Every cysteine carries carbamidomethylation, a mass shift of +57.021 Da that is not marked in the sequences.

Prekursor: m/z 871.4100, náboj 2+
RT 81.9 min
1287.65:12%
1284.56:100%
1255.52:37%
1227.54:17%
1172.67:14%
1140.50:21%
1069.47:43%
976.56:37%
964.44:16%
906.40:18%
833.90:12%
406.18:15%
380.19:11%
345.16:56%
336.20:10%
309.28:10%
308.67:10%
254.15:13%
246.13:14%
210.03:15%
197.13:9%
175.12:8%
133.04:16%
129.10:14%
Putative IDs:
#1 LACIGSAYNSDLAACR - fairly confident, 90%
PTMs: only the fixed ones; Chemical formula: C71H116N22O25S2; Calculated mass: 1740.7923 Da; Intensity explained: 56%; Backbone bonds with an ion: 8 of 15; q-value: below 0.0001; Source protein: Monoglyceride lipase faah-4 (faah-4, Q9U217); Organism: Caenorhabditis elegans; Stretches of unproven order: L1-C3, N9-A13, A14-C15
What each peak is:
1287.65:12% [?]
1284.56:100% [y12]
1255.52:37% [?]
1227.54:17% [y11]
1172.67:14% [?]
1140.50:21% [y10]
1069.47:43% [y9]
976.56:37% [?]
964.44:16% [?]
906.40:18% [y8]
833.90:12% [?]
406.18:15% [y3]
380.19:11% [?]
345.16:56% [b3]
336.20:10% [?]
309.28:10% [?]
308.67:10% [?]
254.15:13% [?]
246.13:14% [?]
210.03:15% [?]
197.13:9% [?]
175.12:8% [y1]
133.04:16% [immonium C(cam)]
129.10:14% [?]

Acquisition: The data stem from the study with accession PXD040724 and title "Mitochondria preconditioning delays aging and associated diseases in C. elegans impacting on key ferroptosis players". Sampled organism(s): Caenorhabditis elegans. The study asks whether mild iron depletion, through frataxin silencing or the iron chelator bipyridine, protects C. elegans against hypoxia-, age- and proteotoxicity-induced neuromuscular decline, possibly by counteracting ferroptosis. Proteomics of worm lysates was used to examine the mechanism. About 4000 worms per sample lysed with a TissueLyser II, in-solution tryptic digestion, micro-SPE clean-up, LC-MS/MS on a Q Exactive. Experimental condition: material: whole worms; extract: tryptic digest of worm lysate. The proteins had been digested by trypsin. Acquired on Q Exactive.